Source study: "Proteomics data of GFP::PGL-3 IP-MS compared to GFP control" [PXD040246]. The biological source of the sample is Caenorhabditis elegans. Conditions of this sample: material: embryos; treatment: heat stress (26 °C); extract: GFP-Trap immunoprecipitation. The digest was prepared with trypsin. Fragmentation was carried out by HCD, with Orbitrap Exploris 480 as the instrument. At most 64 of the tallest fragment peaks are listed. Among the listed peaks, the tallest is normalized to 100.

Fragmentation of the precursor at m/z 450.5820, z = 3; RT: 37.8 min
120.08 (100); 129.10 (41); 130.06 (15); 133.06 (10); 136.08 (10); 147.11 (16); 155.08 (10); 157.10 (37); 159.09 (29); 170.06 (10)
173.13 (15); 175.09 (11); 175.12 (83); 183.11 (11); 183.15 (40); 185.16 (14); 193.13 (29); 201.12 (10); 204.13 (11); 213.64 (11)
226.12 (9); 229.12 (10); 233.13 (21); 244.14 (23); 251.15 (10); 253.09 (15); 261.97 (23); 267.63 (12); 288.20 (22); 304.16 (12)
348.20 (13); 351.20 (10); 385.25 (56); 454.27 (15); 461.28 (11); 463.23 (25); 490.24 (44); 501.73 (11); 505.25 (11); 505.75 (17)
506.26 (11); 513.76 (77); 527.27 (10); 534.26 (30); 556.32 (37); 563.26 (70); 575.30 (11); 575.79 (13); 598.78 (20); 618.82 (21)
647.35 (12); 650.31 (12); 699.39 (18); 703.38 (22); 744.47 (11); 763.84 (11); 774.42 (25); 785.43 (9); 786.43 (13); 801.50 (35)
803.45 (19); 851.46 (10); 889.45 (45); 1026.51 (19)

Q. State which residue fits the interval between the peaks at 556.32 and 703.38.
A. The spacing comes out at 147.06. That corresponds to phenylalanine (F), residue mass 147.07.

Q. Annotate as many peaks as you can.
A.
* 175.12 = y1 +R
* 288.20 = y2 +L
* 385.25 = y3 +P
* 193.13 = y3 2+
* 556.32 = y5 +GN
* 703.38 = y6 +F
* 774.42 = y7 +A
* 889.45 = y8 +D
* 1026.51 = y9 +H
* 513.76 = y9 2+
* 618.82 = y11 2+ +PI
* 647.35 = b6
* 505.25 = y9-NH3 2+
* 183.15 = a2
* 253.09 = HD internal
* 348.20 = PIH internal
* 463.23 = PIHD internal
* 534.26 = PIHDA internal
* 120.08 = F immonium

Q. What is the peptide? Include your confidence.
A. IPIHDAFGNPLR (prob. 0.99)

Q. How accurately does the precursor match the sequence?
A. The mass error is -0.7 ppm, as the calculated m/z is 450.5823.